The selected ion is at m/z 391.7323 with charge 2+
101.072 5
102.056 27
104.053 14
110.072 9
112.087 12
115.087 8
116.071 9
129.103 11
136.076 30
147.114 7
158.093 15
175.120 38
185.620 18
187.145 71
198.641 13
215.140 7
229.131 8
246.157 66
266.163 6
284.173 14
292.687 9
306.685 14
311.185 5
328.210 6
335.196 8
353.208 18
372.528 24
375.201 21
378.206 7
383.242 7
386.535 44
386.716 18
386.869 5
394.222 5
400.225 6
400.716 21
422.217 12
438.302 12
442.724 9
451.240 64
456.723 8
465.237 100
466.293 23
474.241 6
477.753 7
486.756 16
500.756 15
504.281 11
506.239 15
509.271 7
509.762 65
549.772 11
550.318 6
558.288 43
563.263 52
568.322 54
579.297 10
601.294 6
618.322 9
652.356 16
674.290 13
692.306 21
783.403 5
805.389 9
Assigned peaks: none made
Peptide candidates: unknown
Measured neutral mass: 781.450 Da

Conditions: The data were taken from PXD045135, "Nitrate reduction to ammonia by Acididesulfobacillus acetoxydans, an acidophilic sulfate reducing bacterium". This one is from Acididesulfobacillus acetoxydans. Sample details: strain: DSM 29876; material: cells; medium: anoxic basal medium with glycerol and yeast extract; time: mid-exponential phase; treatment: nitrate as electron acceptor (20 mM nitrate). The protein sample was treated with trypsin for digestion. Data were collected with HCD fragmentation on Orbitrap Exploris 480.